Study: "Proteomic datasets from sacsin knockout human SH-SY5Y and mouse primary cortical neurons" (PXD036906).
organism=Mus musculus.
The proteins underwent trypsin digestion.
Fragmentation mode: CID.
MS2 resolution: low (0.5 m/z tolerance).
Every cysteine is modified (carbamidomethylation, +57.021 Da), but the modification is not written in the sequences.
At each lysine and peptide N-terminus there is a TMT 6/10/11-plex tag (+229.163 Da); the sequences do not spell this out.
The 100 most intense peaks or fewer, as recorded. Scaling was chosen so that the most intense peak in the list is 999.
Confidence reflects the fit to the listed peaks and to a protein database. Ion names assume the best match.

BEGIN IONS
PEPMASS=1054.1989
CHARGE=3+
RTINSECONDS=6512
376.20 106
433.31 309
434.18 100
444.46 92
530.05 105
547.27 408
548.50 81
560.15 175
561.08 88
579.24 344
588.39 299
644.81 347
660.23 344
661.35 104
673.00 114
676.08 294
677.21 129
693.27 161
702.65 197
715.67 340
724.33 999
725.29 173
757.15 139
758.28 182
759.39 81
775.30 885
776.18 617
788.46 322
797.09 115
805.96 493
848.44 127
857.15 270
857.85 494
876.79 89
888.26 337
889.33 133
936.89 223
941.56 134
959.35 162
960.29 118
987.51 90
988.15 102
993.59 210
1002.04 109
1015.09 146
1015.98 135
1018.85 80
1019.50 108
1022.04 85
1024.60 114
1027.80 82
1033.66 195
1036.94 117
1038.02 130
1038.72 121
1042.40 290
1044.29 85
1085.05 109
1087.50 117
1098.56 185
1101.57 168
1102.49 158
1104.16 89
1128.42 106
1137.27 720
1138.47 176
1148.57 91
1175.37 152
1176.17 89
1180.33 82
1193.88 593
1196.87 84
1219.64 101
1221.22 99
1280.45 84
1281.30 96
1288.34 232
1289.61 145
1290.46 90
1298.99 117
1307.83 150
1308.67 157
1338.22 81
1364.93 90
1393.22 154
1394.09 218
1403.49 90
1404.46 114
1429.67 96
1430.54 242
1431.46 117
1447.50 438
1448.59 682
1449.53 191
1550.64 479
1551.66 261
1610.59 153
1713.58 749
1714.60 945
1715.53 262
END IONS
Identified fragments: 376.20 (y1); 433.31 (y2); 547.27 (y3); 660.23 (y4); 775.30 (y5); 959.35 (y7); 1447.50 (y11); 724.33 (y11++); 1610.59 (y12); 805.96 (y12++); 936.89 (y14++); 993.59 (y15++); 1175.37 (b9); 1288.34 (b10); 644.81 (b10++); 1403.49 (b11); 1550.64 (b12); 1713.58 (b13); 857.85 (b13++); 1027.80 (b16++); 1101.57 (b17++); 1193.88 (b19++); 1307.83 (b21++); 1393.22 (b23++); 758.28 (y5-NH3); 1429.67 (y11-H2O); 1430.54 (y11-NH3); 1044.29 (b8-H2O); 848.44 (b13-H2O++); 888.26 (y6 or b6); 1137.27 (y18++ or b18++); 434.18 (y2 isotope); 661.35 (y4 isotope); 759.39 (y5-NH3 isotope); 960.29 (y7 isotope); 1431.46 (y11-NH3 isotope); 1551.66 (b12 isotope); 1714.60 (b13 isotope)
Candidate peptides:
- LMSDPDSSIIDFYPEDFAIDLNGK (99%)
Modified residues: only the fixed ones | Intensity explained: 54% | Bonds covered: 12 of 23 | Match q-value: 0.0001 | From protein: 5'-3' exoribonuclease 2 (Xrn2, Q9DBR1)